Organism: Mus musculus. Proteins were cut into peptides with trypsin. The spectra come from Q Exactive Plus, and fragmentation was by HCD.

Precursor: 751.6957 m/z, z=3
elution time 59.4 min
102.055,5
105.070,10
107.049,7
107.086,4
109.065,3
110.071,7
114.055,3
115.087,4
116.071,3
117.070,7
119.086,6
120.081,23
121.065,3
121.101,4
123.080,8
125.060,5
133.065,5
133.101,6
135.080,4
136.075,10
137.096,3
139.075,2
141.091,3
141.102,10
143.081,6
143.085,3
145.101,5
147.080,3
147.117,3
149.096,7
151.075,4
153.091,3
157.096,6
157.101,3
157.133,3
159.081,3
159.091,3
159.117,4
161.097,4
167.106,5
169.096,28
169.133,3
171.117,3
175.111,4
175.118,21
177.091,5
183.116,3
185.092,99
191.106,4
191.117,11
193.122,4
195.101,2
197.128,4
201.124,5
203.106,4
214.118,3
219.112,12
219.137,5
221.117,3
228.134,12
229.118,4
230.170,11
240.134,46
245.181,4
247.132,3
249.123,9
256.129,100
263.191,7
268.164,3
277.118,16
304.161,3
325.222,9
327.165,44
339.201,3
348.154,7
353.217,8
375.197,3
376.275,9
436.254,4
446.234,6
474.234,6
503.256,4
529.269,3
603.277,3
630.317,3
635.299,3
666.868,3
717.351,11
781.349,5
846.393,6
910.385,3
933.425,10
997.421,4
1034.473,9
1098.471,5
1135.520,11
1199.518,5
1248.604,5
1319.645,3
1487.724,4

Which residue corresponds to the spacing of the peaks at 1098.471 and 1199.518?
They sit 101.047 apart, and that matches threonine (T) (residue mass 101.048).

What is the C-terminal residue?
Arginine [R].

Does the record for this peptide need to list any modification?
Yes. Mods: acetylation on the N-terminus and oxidation on M18.

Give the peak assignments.
175.12 [y1 +R]; 304.16 [y2 +E]; 375.20 [y3 +A]; 446.23 [y4 +A]; 781.35 [y7 +STM[+15.9949]]; 910.39 [y8 +E]; 997.42 [y9 +S]; 1098.47 [y10 +T]; 1199.52 [y11 +T]; 114.06 [b1 +[+42.0106]-A]; 185.09 [b2 +A]; 256.13 [b3 +A]; 327.17 [b4 +A]; 474.23 [b5 +F]; 603.28 [b6 +E]; 529.27 [y5-CH4SO]; 630.32 [y6-CH4SO]; 717.35 [y7-CH4SO]; 846.39 [y8-CH4SO]; 933.43 [y9-CH4SO]; 1034.47 [y10-CH4SO]; 1135.52 [y11-CH4SO]; 1248.60 [y12-CH4SO]; 1319.65 [y13-CH4SO]; 1487.72 [y15-CH4SO]; 157.10 [a2]; 228.13 [a3]; 115.09 [internal AA-CO]; 141.10 [internal PA-CO]; 143.08 [internal AA]; 169.10 [internal PA]; 169.13 [internal VP-CO]; 191.12 [internal AF-CO]; 197.13 [internal VP]; 201.12 [internal EV-CO]; 214.12 [internal AAA]; 219.11 [internal AF]; 229.12 [internal EV]; 240.13 [internal PAA]; 249.12 [internal FE-CO]; 268.16 [internal VPA]; 277.12 [internal FE]; 339.20 [internal VPAA]; 348.15 [internal AFE]; 353.22 [internal PAAL]; 102.06 [imm. E]; 120.08 [imm. F]

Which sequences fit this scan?
* [+42.0106]-AAAAFEVPAALTTSESTM[+15.9949]AAER: very strong, 99%

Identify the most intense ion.
m/z 256.129 is identified as b3, representing the first 3 residues (AAA), charge 1+.

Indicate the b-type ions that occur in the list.
b1, b2, b3, b4, b5 and b6.